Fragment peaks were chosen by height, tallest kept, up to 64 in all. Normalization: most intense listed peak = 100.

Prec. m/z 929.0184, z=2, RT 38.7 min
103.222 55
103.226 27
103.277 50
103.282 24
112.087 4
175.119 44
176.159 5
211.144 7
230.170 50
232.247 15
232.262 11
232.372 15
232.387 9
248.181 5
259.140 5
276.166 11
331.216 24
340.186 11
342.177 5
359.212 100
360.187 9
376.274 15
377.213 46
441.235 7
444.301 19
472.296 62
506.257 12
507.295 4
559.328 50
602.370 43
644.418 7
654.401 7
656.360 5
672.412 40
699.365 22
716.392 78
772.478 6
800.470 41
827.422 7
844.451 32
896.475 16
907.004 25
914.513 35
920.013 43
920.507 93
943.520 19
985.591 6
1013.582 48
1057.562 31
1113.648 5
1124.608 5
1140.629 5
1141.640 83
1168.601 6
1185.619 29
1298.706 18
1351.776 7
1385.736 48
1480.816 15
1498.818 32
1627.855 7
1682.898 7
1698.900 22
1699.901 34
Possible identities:
1. [TMT6plex]-ELSLQNVQPLETTR (secure, 99%)
Error: +0.9 ppm
Share of listed intensity explained: 76%
Source protein: GTP cyclohydrolase 1 type 2 homolog (DQK91_07105, A0A6P1ZIW4)
Peaks accounted for:
112.087,imm. R-17
175.119,y1
211.144,internal PL
230.170,cleaved tag
259.140,y2-17
276.166,y2
331.216,a1
340.186,internal PLE
342.177,internal QNV
359.212,b1
360.187,y3-17
377.213,y3
441.235,internal PLET
444.301,a2
472.296,b2
506.257,y4
559.328,b3
644.418,a4
654.401,b4-18
672.412,b4
699.365,y6-17
716.392,y6
772.478,a5
800.470,b5
827.422,y7-17
844.451,y7
914.513,b6
920.013,p-18^2+
920.507,p-17^2+
943.520,y8
985.591,a7
1013.582,b7
1057.562,y9
1113.648,a8
1124.608,b8-17
1141.640,b8
1168.601,y10-17
1185.619,y10
1298.706,y11
1351.776,b10
1385.736,y12
1480.816,b11
1498.818,y13
1682.898,b13

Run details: The material is from Oceanidesulfovibrio marinus. Sample details: run type: fraction series; strain: CS1; material: cells. Digest: trypsin. These are HCD spectra acquired on Q Exactive Plus.